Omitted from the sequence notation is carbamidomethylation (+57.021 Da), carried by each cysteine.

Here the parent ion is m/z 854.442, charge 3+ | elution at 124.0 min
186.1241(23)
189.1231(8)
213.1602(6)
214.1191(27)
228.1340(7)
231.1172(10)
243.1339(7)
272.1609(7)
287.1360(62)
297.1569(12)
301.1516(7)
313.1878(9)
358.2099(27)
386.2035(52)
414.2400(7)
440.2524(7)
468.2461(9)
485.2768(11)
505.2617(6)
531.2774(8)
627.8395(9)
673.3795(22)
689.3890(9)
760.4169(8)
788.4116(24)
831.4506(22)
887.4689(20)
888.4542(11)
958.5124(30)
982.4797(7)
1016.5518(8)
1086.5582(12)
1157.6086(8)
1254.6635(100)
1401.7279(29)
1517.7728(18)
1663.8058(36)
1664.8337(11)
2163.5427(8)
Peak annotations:
| m/z | ion |
|---|---|
| 673.3795 | y5+ |
| 788.4116 | y6+ |
| 887.4689 | y7+ |
| 958.5124 | y8+ |
| 1086.5582 | y9+ |
| 1157.6086 | y10+ |
| 1254.6635 | y11+ |
| 627.8395 | y11++ |
| 1401.7279 | y12+ |
| 1663.8058 | y14+ |
| 982.4797 | y17++ |
| 287.1360 | b3+ |
| 386.2035 | b4+ |
| 485.2768 | b5+ |
| 468.2461 | b5-NH3+ |
| 358.2099 | a4+ |
| 186.1241 | int(NV-CO) |
| 213.1602 | int(VL) |
| 214.1191 | int(NV) |
| 228.1340 | int(LN) |
| 297.1569 | int(PAQ) |
| 301.1516 | int(NSV) |
| 313.1878 | int(NVV) |
Proposed peptides:
#1 TANVVLNSVFDFPAQAVDTHIFR (prob. 99%)
Molecular formula: C117H177N31O34; Calculated mass: 2560.3074 Da; Matched intensity: 78%; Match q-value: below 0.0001; Species: Paracoccus denitrificans; Residues the ladder does not order: T1-N3, N7-V9, F10-D11, T19-R23

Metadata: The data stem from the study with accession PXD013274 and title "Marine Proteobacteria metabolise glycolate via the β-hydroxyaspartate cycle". Species of origin: Paracoccus denitrificans PD1222. Mid-exponential cells in minimal medium with succinate or glycolate; SDS lysis with heat and sonication, TCEP reduction, iodoacetamide alkylation, SP3 cleanup, trypsin digestion, C18 desalting; LC-MS/MS on Q Exactive. Conditions of this sample: strain: PD1222; material: cells; time: mid-exponential phase; extract: SDS lysate, tryptic peptides (SP3). The proteins were cleaved with trypsin. Analysis was carried out on Q Exactive.